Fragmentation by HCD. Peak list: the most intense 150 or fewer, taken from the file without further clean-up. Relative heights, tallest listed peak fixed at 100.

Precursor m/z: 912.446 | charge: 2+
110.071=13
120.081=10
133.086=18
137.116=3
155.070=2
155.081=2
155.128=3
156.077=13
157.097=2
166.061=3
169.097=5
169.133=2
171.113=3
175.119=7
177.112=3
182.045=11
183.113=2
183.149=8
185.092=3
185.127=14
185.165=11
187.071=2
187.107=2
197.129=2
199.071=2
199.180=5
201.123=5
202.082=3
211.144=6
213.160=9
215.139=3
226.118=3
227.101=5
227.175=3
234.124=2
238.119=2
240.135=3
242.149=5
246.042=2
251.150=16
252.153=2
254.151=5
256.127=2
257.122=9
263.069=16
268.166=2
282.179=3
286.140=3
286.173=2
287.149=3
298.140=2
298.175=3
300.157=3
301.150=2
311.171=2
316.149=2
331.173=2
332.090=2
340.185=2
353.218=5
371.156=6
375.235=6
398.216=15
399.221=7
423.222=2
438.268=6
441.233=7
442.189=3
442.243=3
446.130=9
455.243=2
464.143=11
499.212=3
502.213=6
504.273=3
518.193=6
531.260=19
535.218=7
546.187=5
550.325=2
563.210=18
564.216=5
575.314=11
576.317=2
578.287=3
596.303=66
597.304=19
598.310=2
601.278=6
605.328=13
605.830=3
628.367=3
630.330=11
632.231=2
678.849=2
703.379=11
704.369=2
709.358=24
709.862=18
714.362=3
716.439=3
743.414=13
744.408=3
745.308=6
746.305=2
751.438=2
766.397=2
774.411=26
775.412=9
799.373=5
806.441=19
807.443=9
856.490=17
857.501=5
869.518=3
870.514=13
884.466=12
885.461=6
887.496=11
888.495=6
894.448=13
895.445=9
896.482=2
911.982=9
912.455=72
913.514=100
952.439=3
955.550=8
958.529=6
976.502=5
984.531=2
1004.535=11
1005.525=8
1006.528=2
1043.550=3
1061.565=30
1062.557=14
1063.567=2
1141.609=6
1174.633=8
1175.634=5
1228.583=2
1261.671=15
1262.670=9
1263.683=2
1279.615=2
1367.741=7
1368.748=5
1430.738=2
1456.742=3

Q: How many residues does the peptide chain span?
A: Number of residues: 17.

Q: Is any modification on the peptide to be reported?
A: Yes. The peptide carries the following: oxidation on M2.

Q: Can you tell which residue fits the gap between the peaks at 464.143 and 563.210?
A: Between the peaks lies a gap of 99.067, matching valine (V), for which the residue mass is 99.068.

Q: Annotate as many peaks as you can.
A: 596.30: y5+, 1061.57: y10+, 597.30: y5+ isotope, 806.44: y7+, 563.21: b5+, 263.07: b2+, 1261.67: y12+, 110.07: Imm-H, 156.08: y1+, 464.14: b4+, 1004.54: y9+, 257.12: y2+, 446.13: b4-H2O+, 807.44: y7+ isotope, 1262.67: y12+ isotope, 1174.63: y11+, 441.23: internal-PELT, 535.22: a5+, 745.31: b7-H2O+, 564.22: b5+ isotope, 1175.63: y11+ isotope, 546.19: b5-NH3+, 1043.55: y10-H2O+, 578.29: y5-H2O+, 499.21: b5-CH4SO+, 332.09: b3-H2O+, 340.19: internal-IPE, 268.17: internal-LGP, 301.15: internal-SNV, 199.07: b2-CH4SO+, 1263.68: y12+ 2nd isotope, 632.23: b6-H2O+, 1228.58: b12+, 238.12: internal-GPT-H2O, 550.33: internal-PIPEL, 598.31: y5+ 2nd isotope, 256.13: internal-GPT

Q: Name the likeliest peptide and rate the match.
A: DM(ox)SNVSLGPTPIPELTH [0.99]

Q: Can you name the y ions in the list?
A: y1, y2, y5, y7, y9, y10, y11 and y12.

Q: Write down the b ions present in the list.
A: b2, b4, b5 and b12.

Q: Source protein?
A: Mitochondrial-processing peptidase subunit alpha (PMPCA, Q10713), residues 303 to 319.

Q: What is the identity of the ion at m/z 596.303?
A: The ion observed at m/z 596.303 is y5+. It represents the last 5 residues (PELTH), charge 1+.